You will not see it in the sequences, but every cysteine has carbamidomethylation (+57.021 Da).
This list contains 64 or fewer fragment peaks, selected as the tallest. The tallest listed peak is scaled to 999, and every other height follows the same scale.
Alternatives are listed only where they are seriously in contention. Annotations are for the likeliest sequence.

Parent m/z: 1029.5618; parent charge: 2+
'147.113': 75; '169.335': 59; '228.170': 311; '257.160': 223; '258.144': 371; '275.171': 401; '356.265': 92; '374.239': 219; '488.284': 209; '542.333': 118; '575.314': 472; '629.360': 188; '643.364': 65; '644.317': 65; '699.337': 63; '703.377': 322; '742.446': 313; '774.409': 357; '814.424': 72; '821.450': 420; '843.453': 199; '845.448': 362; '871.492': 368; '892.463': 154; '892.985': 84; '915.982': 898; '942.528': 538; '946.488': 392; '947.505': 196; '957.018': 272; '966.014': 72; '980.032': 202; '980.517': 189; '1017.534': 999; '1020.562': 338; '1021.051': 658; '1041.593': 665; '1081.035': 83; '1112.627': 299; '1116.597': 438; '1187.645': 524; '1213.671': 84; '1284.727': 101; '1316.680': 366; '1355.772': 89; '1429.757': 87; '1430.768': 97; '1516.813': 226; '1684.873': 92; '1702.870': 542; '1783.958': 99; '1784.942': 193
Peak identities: 147.113: y1 +K, 275.171: y2 +Q, 374.239: y3 +V, 488.284: y4 +N, 575.314: y5 +S, 703.377: y6 +Q, 774.409: y7 +A, 845.448: y8 +A, 946.488: y9 +T, 1017.534: y10 +A, 1116.597: y11 +V, 1187.645: y12 +A, 1316.680: y13 +E, 1429.757: y14 +L, 1516.813: y15 +S, 1702.870: y17 +GE, 915.982: y18^2 +K, 980.032: y19^2 +K, 228.170: b2 +VK, 356.265: b3 +K, 542.333: b5 +GE, 629.360: b6 +S, 742.446: b7 +L, 871.492: b8 +E, 942.528: b9 +A, 1041.593: b10 +V, 1112.627: b11 +A, 1213.671: b12 +T, 1284.727: b13 +A, 1355.772: b14 +A, 1684.873: b17 +QSN, 1783.958: b18 +V, 892.463: b18^2, 257.160: y2-18, 258.144: y2-17, 814.424: y16-18^2, 947.505: b19-18^2, 1020.562: parent-18^2, 1021.051: parent-17^2, 1430.768: y14 M+1
Peptide: VKKGESLEAVATAAQSNVQK (very strong)
PTMs: none
Elemental formula: C87H152N26O31
Precursor error: -1.3 ppm
Matched intensity: 88%
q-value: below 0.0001
Protein's organism: Caulobacter vibrioides
Order not fixed by the main ion series: G4-E5

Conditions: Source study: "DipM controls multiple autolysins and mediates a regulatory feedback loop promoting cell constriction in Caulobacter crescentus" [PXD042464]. Organism of origin: Caulobacter vibrioides. Recorded for this sample: strain: NA1000 derivative; material: cells; extract: anti-FLAG co-immunoprecipitation after formaldehyde crosslinking. Proteins were proteolysed with trypsin. Spectra were recorded on Q Exactive Plus using HCD fragmentation.